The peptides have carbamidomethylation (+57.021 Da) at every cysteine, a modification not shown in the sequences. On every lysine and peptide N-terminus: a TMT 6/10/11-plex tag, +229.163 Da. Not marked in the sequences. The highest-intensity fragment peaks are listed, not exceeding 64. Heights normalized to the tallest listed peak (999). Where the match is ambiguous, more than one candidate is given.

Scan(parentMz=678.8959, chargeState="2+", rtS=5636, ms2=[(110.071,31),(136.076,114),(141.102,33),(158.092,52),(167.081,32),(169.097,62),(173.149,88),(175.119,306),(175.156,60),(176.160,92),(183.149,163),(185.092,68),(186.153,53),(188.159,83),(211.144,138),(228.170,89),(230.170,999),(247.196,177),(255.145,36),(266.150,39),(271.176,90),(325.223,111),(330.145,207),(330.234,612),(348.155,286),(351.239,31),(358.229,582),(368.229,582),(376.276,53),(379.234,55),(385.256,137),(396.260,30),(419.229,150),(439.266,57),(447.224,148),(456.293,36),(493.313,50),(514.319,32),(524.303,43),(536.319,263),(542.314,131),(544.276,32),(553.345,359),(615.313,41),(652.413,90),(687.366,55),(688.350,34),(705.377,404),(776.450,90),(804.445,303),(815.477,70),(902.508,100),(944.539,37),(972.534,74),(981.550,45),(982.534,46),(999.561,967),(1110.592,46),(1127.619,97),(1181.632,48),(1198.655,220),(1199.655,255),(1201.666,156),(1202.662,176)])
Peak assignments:
m/z 175.119: y1
m/z 385.256: y3
m/z 456.293: y4
m/z 553.345: y5
m/z 652.413: y6
m/z 815.477: y7
m/z 902.508: y8
m/z 999.561: y9
m/z 358.229: b1
m/z 542.314: b3
m/z 705.377: b4
m/z 804.445: b5
m/z 972.534: b7
m/z 158.092: y1-NH3
m/z 271.176: y2-NH3
m/z 368.229: y3-NH3
m/z 439.266: y4-NH3
m/z 536.319: y5-NH3
m/z 981.550: y9-H2O
m/z 982.534: y9-NH3
m/z 524.303: b3-H2O
m/z 687.366: b4-H2O
m/z 688.350: b4-NH3
m/z 330.234: a1
m/z 514.319: a3
m/z 776.450: a5
m/z 944.539: a7
m/z 141.102: PA-CO internal
m/z 167.081: PS-H2O internal
m/z 169.097: PA internal
m/z 183.149: PL-CO internal
m/z 185.092: PS internal
m/z 211.144: PL internal
m/z 266.150: PAP internal
m/z 330.145: PSY-H2O internal
m/z 348.155: PSY internal
m/z 379.234: PAPL internal
m/z 447.224: PSYV internal
m/z 544.276: PSYVP internal
m/z 615.313: PSYVPA internal
m/z 136.076: immonium Y
m/z 230.170: intact tag
Peptide call: QPSYVPAPLR (almost certain, 99%)
Modifications: only the fixed ones
Chemical formula: C60[13C]4H102N15[15N]O16
Share of listed intensity explained: 79%
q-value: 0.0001
Precursor neutral mass: 1355.777 Da
Order not fixed by the main ion series: P8-L9

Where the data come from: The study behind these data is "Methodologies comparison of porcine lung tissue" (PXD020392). The specimen is from Sus scrofa domesticus. Conditions of this sample: material: lung tissue; tmt mix: control and hydrogen sulfide inhalation lung samples; fraction: fraction 4. Proteolytic enzyme: trypsin. Acquired on Orbitrap Fusion Lumos with HCD.